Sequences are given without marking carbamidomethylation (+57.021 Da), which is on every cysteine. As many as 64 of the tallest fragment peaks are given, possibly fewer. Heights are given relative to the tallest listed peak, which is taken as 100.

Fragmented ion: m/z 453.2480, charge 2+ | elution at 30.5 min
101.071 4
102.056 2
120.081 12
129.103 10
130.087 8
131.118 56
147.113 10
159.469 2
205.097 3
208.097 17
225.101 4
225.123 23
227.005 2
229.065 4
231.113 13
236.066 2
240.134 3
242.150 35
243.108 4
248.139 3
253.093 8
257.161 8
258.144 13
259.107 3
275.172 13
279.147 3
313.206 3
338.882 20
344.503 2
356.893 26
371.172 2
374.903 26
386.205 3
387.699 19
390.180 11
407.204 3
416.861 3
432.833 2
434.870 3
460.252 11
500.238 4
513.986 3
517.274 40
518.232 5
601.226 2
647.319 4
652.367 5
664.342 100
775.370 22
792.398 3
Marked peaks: 147.113 y_1+; 275.172 y_2+; 460.252 y_4+; 517.274 y_5+; 664.342 y_6+; 792.398 y_7+; 242.150 b_2+; 129.103 y_1-H2O+; 130.087 y_1-NH3+; 257.161 y_2-H2O+; 258.144 y_2-NH3+; 386.205 y_3-NH3+; 647.319 y_6-NH3+; 775.370 y_7-NH3+; 225.123 b_2-NH3+; 205.097 int(FG); 243.108 int(GGQ); 390.180 int(QFGG); 101.071 immonium Q; 120.081 immonium F
Leading candidate: LQFGGQQK
Conf.: almost certain
Next best: none
Chemical formula: C40H64N12O12 | Explained intensity: 58% | Backbone bonds with an ion: 6 of 7 | Protein: RanBP2-type domain-containing protein (npp-7, P91457) | Residues: 1009-1016 | Protein's organism: Caenorhabditis elegans | Neutral mass: 904.481 Da | Stretches of unproven order: G5-Q6

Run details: Taxon: Caenorhabditis elegans. The sample: material: embryo extract; genotype: endogenous GFP-tagged BUB-1; treatment: GFP nanobody pull-down. The protease used was trypsin. Note that the instrument was Q Exactive Plus.